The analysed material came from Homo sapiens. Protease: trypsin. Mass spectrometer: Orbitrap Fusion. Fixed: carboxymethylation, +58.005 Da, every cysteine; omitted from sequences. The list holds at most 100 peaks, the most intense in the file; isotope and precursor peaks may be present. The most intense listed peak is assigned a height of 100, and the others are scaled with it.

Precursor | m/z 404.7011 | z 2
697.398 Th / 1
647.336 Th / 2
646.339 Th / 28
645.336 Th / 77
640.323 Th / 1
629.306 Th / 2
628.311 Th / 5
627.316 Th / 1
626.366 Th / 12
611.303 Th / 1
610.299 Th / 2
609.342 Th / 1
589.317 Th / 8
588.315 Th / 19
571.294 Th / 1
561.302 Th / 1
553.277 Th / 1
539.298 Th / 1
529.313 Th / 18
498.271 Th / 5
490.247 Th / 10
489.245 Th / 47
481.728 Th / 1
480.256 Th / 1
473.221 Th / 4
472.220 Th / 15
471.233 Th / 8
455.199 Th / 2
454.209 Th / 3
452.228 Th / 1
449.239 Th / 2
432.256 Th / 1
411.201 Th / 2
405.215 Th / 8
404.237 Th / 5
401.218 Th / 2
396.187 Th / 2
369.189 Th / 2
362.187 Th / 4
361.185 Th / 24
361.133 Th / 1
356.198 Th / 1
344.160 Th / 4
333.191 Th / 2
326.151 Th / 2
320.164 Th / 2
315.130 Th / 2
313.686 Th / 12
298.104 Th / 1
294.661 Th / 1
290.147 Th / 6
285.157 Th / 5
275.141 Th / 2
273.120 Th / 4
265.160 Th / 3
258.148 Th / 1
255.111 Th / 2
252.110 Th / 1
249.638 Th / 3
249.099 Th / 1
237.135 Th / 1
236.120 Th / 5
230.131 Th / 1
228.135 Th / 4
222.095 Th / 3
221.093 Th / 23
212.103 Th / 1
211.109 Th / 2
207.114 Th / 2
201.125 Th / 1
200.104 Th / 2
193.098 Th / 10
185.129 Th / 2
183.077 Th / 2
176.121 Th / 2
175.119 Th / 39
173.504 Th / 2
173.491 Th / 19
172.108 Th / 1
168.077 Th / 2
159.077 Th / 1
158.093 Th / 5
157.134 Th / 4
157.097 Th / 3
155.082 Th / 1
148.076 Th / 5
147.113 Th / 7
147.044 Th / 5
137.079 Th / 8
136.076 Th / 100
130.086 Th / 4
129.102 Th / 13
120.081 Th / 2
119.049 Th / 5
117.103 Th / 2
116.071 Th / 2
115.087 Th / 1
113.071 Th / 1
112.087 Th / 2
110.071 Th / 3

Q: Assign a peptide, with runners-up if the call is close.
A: YGVQADR
Conf.: very strong
Next best: nothing close

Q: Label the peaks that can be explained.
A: immonium R-NH3 112.09 | internal-GV-CO 129.10 | immonium Y 136.08 | immonium Y M+1 137.08 | internal-GV 157.10 | y1-NH3 158.09 | internal-QA-CO 172.11 | y1 175.12 | y1 M+1 176.12 | a2 193.10 | internal-QA 200.10 | b2 221.09 | b2 M+1 222.10 | internal-VQ 228.14 | y4-H2O++ 236.12 | y2-NH3 273.12 | internal-GVQ 285.16 | y2 290.15 | y5++ 294.66 | internal-QAD 315.13 | b3 320.16 | y3-NH3 344.16 | internal-GVQA 356.20 | y3 361.19 | y3 M+1 362.19 | prec-NH3++ 396.19 | y4-H2O 471.23 | y4-NH3 472.22 | y4-NH3 M+1 473.22 | y4 489.25 | y4 M+1 490.25 | y5 588.32 | y5 M+1 589.32 | y6-NH3 628.31 | y6 645.34 | y6 M+1 646.34 | y6 M+2 647.34

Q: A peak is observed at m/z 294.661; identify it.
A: m/z 294.661 corresponds to y5++, i.e. the last 5 residues (VQADR), charge 2+.

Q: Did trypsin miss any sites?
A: The peptide contains none.

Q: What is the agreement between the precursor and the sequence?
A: Error in ppm: +0.2 (calculated m/z 404.7010).